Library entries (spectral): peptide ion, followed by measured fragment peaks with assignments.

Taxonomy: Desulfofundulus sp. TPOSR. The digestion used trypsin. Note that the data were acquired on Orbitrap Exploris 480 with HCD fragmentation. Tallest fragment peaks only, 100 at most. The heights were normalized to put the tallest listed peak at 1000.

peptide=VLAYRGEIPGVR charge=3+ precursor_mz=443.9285
{112.087, 10} = imm R-NH3
{129.103, 17}
{136.076, 15} = imm Y
{143.119, 26}
{158.093, 15} = y1-NH3
{175.120, 89} = y1
{185.144, 11}
{185.166, 586} = a2
{207.114, 13}
{213.161, 173} = b2
{214.636, 39} = y4^2
{217.137, 11}
{270.183, 69}
{331.210, 18} = y3
{355.273, 17}
{373.184, 13}
{390.210, 45}
{392.228, 11}
{411.238, 38} = y4-NH3
{428.264, 116} = y4
{442.264, 15} = y8^2
{503.296, 144}
{515.282, 10} = y9-NH3^2
{523.794, 82} = y9^2
{541.350, 29} = y5
{550.801, 16} = y10-NH3^2
{559.312, 1000} = y10^2
{577.273, 36}
{607.345, 14} = y11-NH3^2
{615.854, 519} = y11^2
{617.385, 28}
{643.389, 17}
{656.379, 16}
{662.363, 13}
{670.378, 19}
{673.402, 455}
{674.405, 613}
{690.358, 53}
{727.412, 59} = y7
{772.470, 36}
{773.474, 74}
{789.427, 45} = b7
{803.441, 17}
{844.440, 16}
{866.487, 16} = y8-NH3
{915.513, 15}
{943.502, 21}
Reliability: secure

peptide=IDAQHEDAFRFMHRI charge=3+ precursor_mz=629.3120
{101.071, 120} = imm Q
{107.489, 47}
{110.072, 244} = imm H
{120.082, 153} = imm F
{129.103, 276}
{136.077, 160}
{143.082, 52}
{155.083, 54}
{155.202, 52}
{157.136, 112}
{157.340, 61}
{159.078, 58}
{175.121, 160}
{183.116, 92}
{183.915, 53}
{185.130, 73}
{187.073, 53}
{200.105, 124}
{200.141, 116}
{201.125, 189} = a2
{215.142, 74}
{228.137, 124}
{229.118, 293} = b2
{233.165, 58}
{237.138, 60}
{255.149, 85}
{256.151, 121}
{261.163, 54}
{300.159, 93} = b3
{337.204, 56}
{365.194, 252}
{402.215, 90}
{436.276, 81}
{449.220, 55}
{464.270, 194}
{482.759, 119}
{486.224, 47}
{486.909, 264}
{499.350, 72}
{500.352, 160}
{506.329, 142}
{515.917, 68}
{520.331, 93}
{523.599, 118}
{523.922, 262}
{537.291, 57}
{539.299, 317} = y8^2
{540.286, 66}
{541.601, 137}
{553.272, 389} = y13^3
{553.927, 284}
{555.865, 62}
{565.276, 54} = b5
{580.283, 62}
{585.623, 114}
{585.949, 262}
{589.283, 77}
{591.618, 634} = y14^3
{596.813, 174} = y9^2
{604.786, 77}
{611.382, 349}
{612.375, 110}
{620.346, 221}
{620.819, 67}
{623.311, 156} = parent-H2O^3
{623.982, 160}
{661.331, 430} = y10^2
{661.823, 279}
{671.011, 83}
{673.326, 193}
{673.829, 213}
{703.373, 90} = y5
{711.349, 63}
{718.373, 71}
{721.857, 96}
{728.854, 96}
{729.860, 1000} = y11^2
{730.010, 80}
{772.878, 230}
{773.369, 111}
{785.389, 147} = y12-NH3^2
{793.903, 205} = y12^2
{820.908, 77} = y13-NH3^2
{821.393, 97}
{829.410, 399} = y13^2
{829.910, 518} = y13^2 isotope
{830.397, 431}
{832.436, 67}
{864.448, 57}
{871.449, 67}
{878.416, 119} = y14-NH3^2
{878.933, 168}
{879.451, 80}
{886.926, 569} = y14^2
{887.417, 445}
{891.917, 70}
{903.480, 87}
{945.453, 68}
{1030.605, 71}
{1058.529, 98}
Reliability: secure

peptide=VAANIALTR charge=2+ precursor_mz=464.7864
{101.072, 29}
{110.072, 57}
{115.088, 56} = AA-CO internal
{115.873, 17}
{120.081, 21}
{127.087, 49}
{129.103, 69}
{130.087, 22}
{136.076, 115}
{141.066, 18}
{143.082, 48} = AA internal
{143.118, 494} = a2
{147.113, 21}
{155.082, 31}
{156.078, 49}
{156.136, 18}
{157.134, 35}
{158.094, 24} = y1-NH3
{169.062, 24}
{171.094, 19}
{171.113, 613} = b2
{173.130, 50}
{175.120, 148} = y1
{186.088, 119} = AN internal
{197.129, 23}
{198.126, 24}
{200.141, 44} = NI-CO internal
{201.086, 19}
{207.114, 26}
{226.120, 57}
{228.136, 37} = NI internal
{230.117, 25}
{242.151, 113} = b3
{256.168, 41}
{257.127, 32} = AAN internal
{259.143, 35} = y2-NH3
{269.161, 20}
{272.172, 18}
{276.168, 67} = y2
{290.173, 41}
{299.173, 38} = ANI internal
{311.175, 64}
{325.188, 31}
{328.200, 28} = a4
{339.167, 29} = b4-NH3
{342.218, 28}
{353.181, 41}
{356.194, 79} = b4
{358.228, 20}
{370.212, 64} = AANI internal
{372.220, 78}
{380.188, 62}
{389.252, 176} = y3
{424.257, 36}
{459.246, 21}
{460.289, 757} = y4
{469.274, 32} = b5
{472.262, 21}
{534.254, 312}
{572.304, 30}
{573.379, 306} = y5
{583.353, 20}
{603.295, 21}
{613.420, 22}
{637.336, 42}
{641.423, 40}
{659.321, 25}
{659.840, 25}
{662.313, 34}
{670.391, 55} = y6-NH3
{672.371, 29}
{677.351, 28}
{687.418, 511} = y6
{698.397, 41}
{741.428, 68} = y7-NH3
{743.426, 45}
{758.455, 1000} = y7
{769.423, 54}
{812.460, 57} = y8-NH3
{816.382, 114}
{829.492, 500} = y8
{840.458, 22}
Reliability: secure

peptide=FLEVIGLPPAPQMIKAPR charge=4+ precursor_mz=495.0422
{120.082, 120} = imm F
{136.077, 51}
{141.104, 57} = PA-CO internal
{154.996, 45}
{169.098, 99} = PA internal
{226.119, 53} = PQ internal
{233.168, 91} = a2
{261.160, 97} = b2
{266.151, 51} = PPA internal
{318.181, 46}
{343.209, 95} = y3
{370.217, 77} = y10^3
{390.204, 94} = b3
{402.567, 613} = y11^3
{431.266, 55}
{447.230, 72}
{453.250, 39}
{453.760, 39}
{470.775, 1000} = y8^2
{470.853, 68}
{489.276, 90} = b4
{491.265, 71} = PPAPQ internal
{506.294, 184} = y9^2
{546.297, 97}
{554.819, 648} = y10^2
{560.310, 72}
{584.390, 108} = y5
{603.347, 829} = y11^2
{614.345, 56}
{615.416, 43}
{622.304, 60} = PPAPQM internal
{631.381, 78}
{659.388, 212}
{715.432, 124} = y6
{940.555, 258}
{1011.575, 69} = y9
Reliability: secure